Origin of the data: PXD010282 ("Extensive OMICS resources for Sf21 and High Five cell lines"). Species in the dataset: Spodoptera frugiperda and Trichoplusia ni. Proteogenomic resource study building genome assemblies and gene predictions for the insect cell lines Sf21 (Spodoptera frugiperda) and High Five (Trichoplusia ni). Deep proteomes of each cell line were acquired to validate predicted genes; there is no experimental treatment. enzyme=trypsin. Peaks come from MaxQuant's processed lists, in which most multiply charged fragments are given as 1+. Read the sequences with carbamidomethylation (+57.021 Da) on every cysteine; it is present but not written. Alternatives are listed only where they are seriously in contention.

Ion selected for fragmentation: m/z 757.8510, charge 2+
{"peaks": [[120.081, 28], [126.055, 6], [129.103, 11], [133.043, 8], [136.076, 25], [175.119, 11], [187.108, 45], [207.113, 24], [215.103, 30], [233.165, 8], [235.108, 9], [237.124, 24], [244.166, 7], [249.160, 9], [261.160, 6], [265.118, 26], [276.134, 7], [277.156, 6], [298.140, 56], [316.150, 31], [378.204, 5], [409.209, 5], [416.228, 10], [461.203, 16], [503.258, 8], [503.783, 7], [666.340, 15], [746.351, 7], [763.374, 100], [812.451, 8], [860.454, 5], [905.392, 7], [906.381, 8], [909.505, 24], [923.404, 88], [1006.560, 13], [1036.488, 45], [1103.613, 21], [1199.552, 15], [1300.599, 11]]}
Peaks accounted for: y1 175.119 | y4 416.228 | y5 503.258 | y7 763.374 | y8 923.404 | y9 1036.488 | y10 1199.552 | y11 1300.599 | b2 215.103 | b3 316.150 | y7-17 746.351 | y8-18 905.392 | y8-17 906.381 | b3-18 298.140 | b4-18 461.203 | a2 187.108 | int(TY-28) 237.124 | int(YL-28) 249.160 | int(TY) 265.118 | int(YL) 277.156 | int(TYL) 378.204 | immonium C(cam) 133.043 | immonium Y 136.076
Matches:
* DVTYLCPYSGPSR, probability 99%
Theoretical neutral mass: 1513.6871 Da
Precursor error: +0.2 ppm
Explained intensity: 74%
Cleavages seen: 8 of 12
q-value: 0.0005
Residues the ladder does not order: D1-V2, P7-Y8, G10-S12